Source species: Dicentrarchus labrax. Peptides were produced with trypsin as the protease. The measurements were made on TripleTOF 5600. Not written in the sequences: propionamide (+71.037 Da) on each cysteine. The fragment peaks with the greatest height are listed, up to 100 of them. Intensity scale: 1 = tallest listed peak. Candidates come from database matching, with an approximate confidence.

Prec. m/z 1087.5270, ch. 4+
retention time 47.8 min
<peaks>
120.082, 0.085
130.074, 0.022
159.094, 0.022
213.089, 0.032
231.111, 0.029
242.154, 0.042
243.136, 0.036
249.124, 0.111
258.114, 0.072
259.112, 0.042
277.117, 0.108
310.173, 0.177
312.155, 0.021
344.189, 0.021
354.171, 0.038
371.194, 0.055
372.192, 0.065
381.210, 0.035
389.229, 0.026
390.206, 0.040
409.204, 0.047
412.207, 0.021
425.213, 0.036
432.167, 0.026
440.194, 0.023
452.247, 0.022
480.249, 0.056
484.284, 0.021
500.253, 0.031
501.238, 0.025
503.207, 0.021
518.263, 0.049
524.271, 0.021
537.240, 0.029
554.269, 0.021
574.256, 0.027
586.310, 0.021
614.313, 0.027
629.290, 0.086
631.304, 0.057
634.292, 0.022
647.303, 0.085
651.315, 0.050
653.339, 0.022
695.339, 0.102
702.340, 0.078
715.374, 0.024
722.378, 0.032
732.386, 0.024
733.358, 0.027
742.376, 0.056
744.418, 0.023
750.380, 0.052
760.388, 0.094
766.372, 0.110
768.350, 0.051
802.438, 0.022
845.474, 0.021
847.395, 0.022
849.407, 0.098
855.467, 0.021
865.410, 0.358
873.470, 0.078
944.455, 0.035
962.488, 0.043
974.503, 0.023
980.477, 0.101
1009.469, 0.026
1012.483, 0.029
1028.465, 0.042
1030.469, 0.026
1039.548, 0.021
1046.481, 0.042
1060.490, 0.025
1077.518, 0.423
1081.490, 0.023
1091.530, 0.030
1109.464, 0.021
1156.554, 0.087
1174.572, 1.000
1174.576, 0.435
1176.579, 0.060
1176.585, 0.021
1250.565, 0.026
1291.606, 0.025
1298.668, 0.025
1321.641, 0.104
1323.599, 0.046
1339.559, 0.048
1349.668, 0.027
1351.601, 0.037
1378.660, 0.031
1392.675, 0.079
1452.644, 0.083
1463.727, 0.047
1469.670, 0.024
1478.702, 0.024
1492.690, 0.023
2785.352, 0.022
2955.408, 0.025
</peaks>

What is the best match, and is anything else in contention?
EFLQELLTTQCDRFSAEEIKNMWAAFPPDVAGNVDYK
Match probability: 0.99
Alternatives: -

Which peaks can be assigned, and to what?
120.08,imm. F
159.09,imm. W
213.09,internal-PD
243.14,internal-EL
249.12,a2
259.11,b2-H2O
277.12,b2
310.17,y2
312.16,internal-PDV
371.19,internal-LQE
372.19,b3-H2O
390.21,b3
432.17,internal-NMW
500.25,b4-H2O
501.24,b4-NH3
503.21,internal-NMWA
518.26,b4
524.27,y4
629.29,b5-H2O
647.30,b5
695.34,y6
742.38,b6-H2O
760.39,b6
766.37,y7
845.47,a7
855.47,b7-H2O
873.47,b7
974.50,b8
980.48,y9
1009.47,b25 3+
1060.49,y10-NH3
1077.52,y10
1091.53,y28 3+
1156.55,y11-H2O
1174.57,y11
1321.64,y12
1349.67,b22 2+
1392.68,y13
1463.73,y14
1469.67,b24-NH3 2+
1492.69,b12
2955.41,b24